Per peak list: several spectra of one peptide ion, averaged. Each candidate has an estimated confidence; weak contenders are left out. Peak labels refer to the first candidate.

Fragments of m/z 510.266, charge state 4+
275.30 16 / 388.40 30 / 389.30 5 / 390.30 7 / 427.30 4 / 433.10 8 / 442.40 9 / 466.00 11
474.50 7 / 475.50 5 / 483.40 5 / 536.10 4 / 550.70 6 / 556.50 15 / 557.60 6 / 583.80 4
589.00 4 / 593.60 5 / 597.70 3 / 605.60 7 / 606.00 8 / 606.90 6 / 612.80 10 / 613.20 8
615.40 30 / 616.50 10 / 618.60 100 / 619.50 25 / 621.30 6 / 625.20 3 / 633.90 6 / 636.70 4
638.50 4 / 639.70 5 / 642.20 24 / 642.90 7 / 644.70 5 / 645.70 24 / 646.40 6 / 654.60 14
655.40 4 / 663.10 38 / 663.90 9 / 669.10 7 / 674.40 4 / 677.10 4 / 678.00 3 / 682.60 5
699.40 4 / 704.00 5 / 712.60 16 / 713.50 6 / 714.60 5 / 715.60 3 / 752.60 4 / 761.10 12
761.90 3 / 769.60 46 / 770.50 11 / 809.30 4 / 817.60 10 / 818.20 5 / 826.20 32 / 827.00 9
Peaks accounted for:
y3 275.30
y4 388.40
y6 615.40
y14^3 556.50
y15^3 618.60
y16^3 642.20
b11^2 712.60
b12^2 769.60
b13^2 826.20
y12^3 or b10^3 442.40
y12^2 or b10^2 663.10
y4+i 389.30
y6+i 616.50
Best hit: NAWWRDMHNLVNILAGK
Confidence: 0.99
PTMs: none; Calculated monoisotopic mass: 2037.0367 Da; Share of listed intensity explained: 52%; Protein match: ATP-dependent 6-phosphofructokinase (pfk1, O42938); Order taken from the database: W4-V11, A15-K17

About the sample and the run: The sample was sourced from Schizosaccharomyces pombe. Fragmentation: CID. Fragment masses are of low resolution, good to about 0.5 m/z.